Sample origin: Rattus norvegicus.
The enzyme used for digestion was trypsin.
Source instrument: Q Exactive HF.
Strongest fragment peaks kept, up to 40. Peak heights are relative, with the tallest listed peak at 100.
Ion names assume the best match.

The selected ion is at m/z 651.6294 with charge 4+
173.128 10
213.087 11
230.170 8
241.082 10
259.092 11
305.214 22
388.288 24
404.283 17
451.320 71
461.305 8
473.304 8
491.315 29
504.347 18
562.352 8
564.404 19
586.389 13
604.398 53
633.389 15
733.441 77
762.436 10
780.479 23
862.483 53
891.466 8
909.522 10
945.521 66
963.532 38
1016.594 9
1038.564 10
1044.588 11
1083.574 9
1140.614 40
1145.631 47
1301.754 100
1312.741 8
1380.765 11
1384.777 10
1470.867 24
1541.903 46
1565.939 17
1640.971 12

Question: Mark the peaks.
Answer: 733.441 b4+ | 451.320 y1+ | 945.521 b6-H2O+ | 604.398 b3+ | 862.483 b5+ | 1541.903 y8+ | 963.532 b6+ | 491.315 b2+ | 1470.867 y7+ | 780.479 y4+ | 305.214 whole tag | 564.404 y2+ | 504.347 internal-AK[TMTpro] | 1565.939 b9+ | 404.283 b1+ | 633.389 internal-AK[TMTpro]E | 586.389 b3-H2O+ | 1640.971 y9+ | 259.092 internal-EE | 1044.588 b7-H2O+ | 762.436 internal-AK[TMTpro]EE | 1038.564 y6+ | 241.082 internal-EE-H2O | 909.522 y5+ | 562.352 internal-K[TMTpro]E | 473.304 b2-H2O+

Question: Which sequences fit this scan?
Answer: [TMTpro]-VSIEETVAK[TMTpro]EEESLK[TMTpro] (0.99)

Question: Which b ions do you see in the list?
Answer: b1, b2, b3, b4, b5, b6 and b9.

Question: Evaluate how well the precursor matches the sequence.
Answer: By calculation the m/z is 651.6295, which means an error of -0.1 ppm.

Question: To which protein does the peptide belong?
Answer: Microtubule-associated protein 2 (Map2, P15146), residues 448 to 462.